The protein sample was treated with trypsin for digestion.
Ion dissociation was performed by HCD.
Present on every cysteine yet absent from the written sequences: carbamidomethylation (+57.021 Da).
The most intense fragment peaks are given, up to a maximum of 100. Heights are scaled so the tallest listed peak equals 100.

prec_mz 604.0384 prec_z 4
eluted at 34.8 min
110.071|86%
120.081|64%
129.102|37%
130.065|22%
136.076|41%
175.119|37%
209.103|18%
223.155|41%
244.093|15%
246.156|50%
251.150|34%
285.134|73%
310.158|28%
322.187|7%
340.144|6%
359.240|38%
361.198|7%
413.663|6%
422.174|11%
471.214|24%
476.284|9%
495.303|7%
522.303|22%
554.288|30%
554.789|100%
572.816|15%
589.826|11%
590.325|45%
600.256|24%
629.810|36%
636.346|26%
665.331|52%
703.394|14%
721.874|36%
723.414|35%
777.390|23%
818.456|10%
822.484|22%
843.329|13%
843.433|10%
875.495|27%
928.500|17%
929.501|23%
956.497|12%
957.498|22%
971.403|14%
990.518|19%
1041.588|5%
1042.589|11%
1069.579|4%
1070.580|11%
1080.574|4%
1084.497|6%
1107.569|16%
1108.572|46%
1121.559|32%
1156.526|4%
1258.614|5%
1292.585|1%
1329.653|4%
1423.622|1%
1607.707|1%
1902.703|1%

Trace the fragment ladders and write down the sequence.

Precursor neutral mass is 2412.124 Da (m/z 604.0384, charge state 4+).

Start at 19.018 (water plus a proton) and follow the y series from the C-terminus:
y1 175.119: +156.101 = R
y2 246.156: +71.037 = A
y3 359.240: +113.084 = L/I
y4 522.303: +163.063 = Y
y5 636.346: +114.043 = N
y6 990.518: +354.172 = K(+226.08)
y7 1121.559: +131.041 = M
y8 1258.614: +137.055 = H
y9 1329.653: +71.039 = A
Beyond the last y ion, up to the whole peptide (MH+): 1083.48 = a gap, not read here

In the b series, reading runs from the N-terminus and begins at a proton (1.007):
b2 285.134: +284.127 = possibly F + H (order not shown)
b3 471.214: +186.080 = W
b4 600.256: +129.042 = E
b(n) 971.403: +371.147 = a gap, not read here
b(n) 1292.585: +321.182 = a gap, not read here
b(n) 1423.622: +131.037 = M

Given the precursor mass, the b ion at 971.403 and the y ion at 1329.653 break bonds that are 113.08 apart: L/I

Putting the steps together: [284.127 Da]WE[371.147 Da]LAHMK[Biotin]NYLAR. This is not a full sequence. L is written for L/I.

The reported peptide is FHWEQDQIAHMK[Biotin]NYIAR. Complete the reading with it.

284.127 = FH (calculated 284.127)
371.147 = QDQ (calculated 371.144)
Calculated mass 2412.126 Da; observed 2412.124 Da.

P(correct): 90%
Fragment matches:
y1	175.12
y2	246.16
y3	359.24
y4	522.30
y5	636.35
y6	990.52
y7	1121.56
y8	1258.61
y8(2+)	629.81
y9	1329.65
y9(2+)	665.33
y10(2+)	721.87
b2	285.13
b3	471.21
b4	600.26
b6(2+)	422.17
b7	971.40
b10	1292.59
b11	1423.62
y11-NH3(2+)	777.39
b6-NH3(2+)	413.66
internal-AH	209.10
internal-QD	244.09
internal-IAH	322.19
internal-AHM	340.14
imm H	110.07
imm F	120.08
imm Y	136.08